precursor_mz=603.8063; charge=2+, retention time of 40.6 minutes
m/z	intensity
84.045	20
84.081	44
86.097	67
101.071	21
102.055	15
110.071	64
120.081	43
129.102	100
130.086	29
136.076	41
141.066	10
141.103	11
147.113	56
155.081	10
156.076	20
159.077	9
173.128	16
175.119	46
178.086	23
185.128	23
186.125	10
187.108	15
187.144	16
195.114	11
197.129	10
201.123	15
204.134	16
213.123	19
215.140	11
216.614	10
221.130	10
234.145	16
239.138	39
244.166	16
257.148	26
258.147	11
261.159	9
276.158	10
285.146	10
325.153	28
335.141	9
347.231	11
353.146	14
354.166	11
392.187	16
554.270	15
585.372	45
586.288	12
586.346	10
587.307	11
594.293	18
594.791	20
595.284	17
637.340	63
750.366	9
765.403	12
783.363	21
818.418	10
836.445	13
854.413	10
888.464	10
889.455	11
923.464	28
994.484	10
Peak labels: -
Candidate peptides: unassigned
Measured neutral mass: 1205.598 Da

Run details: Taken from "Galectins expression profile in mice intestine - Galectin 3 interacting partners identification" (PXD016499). Sample source (organism): Mus musculus. Sample conditions: strain: C57BL/6; material: jejunum enterocytes. Digest: trypsin. Fragmentation mode: HCD.